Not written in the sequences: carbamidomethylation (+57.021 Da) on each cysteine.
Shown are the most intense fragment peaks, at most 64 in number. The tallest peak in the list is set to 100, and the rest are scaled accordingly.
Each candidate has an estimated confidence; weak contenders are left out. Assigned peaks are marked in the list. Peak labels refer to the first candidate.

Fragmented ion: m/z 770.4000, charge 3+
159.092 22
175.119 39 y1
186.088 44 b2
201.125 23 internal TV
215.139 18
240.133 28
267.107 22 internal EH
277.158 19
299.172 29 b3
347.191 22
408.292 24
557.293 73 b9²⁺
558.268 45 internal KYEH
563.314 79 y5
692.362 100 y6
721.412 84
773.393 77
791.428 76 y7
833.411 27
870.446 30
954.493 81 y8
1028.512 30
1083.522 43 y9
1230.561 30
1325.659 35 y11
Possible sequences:
* NALKYEHKEIEYVETVTSR, 99%
Mods: none
Share of listed intensity explained: 63%
Protein match: BAR/IMD domain-containing adapter protein 2-like 1 (Baiap2l1, Q9DBJ3)
Protein positions: 152-170
Organism: Mus musculus
Residues whose order the peaks leave open: N1-A2, K4-K8, T15-S18

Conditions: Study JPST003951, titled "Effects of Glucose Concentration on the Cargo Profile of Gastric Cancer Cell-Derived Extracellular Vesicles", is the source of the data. In terms of species, the sample is from Mus musculus. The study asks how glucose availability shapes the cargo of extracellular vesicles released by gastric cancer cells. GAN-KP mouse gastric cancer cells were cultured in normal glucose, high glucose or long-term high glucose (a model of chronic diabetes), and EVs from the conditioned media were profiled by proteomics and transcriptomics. Conditions of this sample: strain: GAN-KP gastric cancer cells; material: extracellular vesicles from conditioned medium. Cleavage enzyme: trypsin. The peptides were measured on Q Exactive.